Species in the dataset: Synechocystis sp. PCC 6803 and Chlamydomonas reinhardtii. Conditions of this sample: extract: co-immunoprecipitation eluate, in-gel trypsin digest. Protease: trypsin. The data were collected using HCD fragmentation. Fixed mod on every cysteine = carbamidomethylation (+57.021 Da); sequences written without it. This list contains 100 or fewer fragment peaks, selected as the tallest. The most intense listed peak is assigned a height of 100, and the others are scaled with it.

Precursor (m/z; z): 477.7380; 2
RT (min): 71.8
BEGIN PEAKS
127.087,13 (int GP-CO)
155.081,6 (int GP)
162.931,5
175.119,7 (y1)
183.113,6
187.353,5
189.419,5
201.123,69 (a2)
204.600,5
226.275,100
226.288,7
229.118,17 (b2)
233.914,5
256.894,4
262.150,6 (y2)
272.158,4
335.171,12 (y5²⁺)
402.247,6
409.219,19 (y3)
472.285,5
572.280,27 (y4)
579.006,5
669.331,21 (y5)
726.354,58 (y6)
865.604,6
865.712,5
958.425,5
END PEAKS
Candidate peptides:
1. DLGPYFSR: confident
Formula: C44H63N11O13
Matched intensity: 59%
From protein: 1,4-alpha-glucan branching enzyme (CHLRE_10g444700v5, A0A2K3DAR1)
Taxon: Chlamydomonas reinhardtii
Residues the ladder does not order: D1-L2